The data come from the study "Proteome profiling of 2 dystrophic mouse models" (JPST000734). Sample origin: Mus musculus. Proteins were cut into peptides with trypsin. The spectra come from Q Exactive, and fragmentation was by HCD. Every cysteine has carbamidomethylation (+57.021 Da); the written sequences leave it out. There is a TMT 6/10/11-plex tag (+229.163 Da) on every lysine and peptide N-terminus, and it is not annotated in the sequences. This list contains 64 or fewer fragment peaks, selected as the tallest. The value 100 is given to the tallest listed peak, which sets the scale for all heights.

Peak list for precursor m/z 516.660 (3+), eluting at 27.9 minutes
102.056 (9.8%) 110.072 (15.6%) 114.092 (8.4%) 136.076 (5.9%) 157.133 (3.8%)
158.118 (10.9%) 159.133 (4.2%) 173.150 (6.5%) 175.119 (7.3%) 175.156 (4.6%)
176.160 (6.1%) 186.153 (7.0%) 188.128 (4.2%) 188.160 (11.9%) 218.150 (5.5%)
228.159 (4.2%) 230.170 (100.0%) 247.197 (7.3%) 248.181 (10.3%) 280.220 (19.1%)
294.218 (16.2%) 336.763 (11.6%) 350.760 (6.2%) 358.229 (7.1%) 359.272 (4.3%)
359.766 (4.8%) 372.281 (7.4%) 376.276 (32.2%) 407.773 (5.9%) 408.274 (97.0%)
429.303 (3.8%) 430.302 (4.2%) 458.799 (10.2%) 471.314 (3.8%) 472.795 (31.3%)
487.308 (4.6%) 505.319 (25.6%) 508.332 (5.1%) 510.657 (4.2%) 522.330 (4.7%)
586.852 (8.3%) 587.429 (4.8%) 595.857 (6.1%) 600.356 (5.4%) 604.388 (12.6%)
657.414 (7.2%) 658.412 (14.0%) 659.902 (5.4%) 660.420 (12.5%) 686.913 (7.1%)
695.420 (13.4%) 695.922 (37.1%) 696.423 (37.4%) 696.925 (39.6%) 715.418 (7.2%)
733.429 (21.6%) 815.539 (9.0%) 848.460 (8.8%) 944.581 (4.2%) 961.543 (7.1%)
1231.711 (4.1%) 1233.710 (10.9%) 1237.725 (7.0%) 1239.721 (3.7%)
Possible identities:
* KLDEVEK - 0.60
* KLDEEVK - 0.15
The order of two neighbouring residues is in doubt.
Precursor neutral mass: 1546.958 Da
Interpreted peaks, assuming the first:
376.276,y1
505.319,y2
604.388,y3
733.429,y4
848.460,y5
961.543,y6
587.429,b1
294.218,b1++
350.760,b2++
815.539,b3
408.274,b3++
944.581,b4
472.795,b4++
522.330,b5++
586.852,b6++
487.308,y2-H2O
715.418,y4-H2O
510.657,p-H2O+++
102.056,imm(E)
230.170,cleaved tag